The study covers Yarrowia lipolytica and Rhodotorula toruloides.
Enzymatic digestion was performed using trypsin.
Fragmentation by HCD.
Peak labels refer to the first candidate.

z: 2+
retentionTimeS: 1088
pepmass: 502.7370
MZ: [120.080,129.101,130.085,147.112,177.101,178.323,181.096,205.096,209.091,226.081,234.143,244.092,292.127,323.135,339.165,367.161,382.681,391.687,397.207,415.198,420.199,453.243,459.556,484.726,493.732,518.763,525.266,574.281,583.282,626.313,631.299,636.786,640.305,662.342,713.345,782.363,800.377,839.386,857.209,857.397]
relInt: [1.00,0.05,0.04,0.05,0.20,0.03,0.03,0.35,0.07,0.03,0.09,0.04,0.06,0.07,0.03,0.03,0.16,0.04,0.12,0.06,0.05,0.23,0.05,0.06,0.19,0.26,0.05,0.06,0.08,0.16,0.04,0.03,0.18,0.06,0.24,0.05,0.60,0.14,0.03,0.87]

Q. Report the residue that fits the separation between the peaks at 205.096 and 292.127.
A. The residue matching the gap of 87.031 is serine (S), residue mass 87.032.

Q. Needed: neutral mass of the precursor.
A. It comes to 1003.459 Da, via (m/z − 1.00728) × 2.

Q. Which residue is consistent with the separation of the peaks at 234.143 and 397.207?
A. Observed difference: 163.064. Matching residue: tyrosine (Y). Residue mass: 163.063.

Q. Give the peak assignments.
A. F immonium 120.080 | y1-H2O 129.101 | y1-NH3 130.085 | y1 147.112 | a2 177.101 | b2 205.096 | y2 234.143 | b3 292.127 | y7-H2O++ 391.687 | y3 397.207 | y8-H2O++ 420.199 | precursor-H2O++ 493.732 | y4 525.266 | y5 626.313 | y6 713.345 | y7-H2O 782.363 | y7 800.377 | y8-H2O 839.386 | y8 857.397

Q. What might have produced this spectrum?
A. FGSSTQYSK 0.99

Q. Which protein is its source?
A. Xanthine dehydrogenase/oxidase (Rt10032_c07g3268, A0A511KFU6, Rhodotorula toruloides), residues 374 to 382; number of other genes with the same peptide: 1.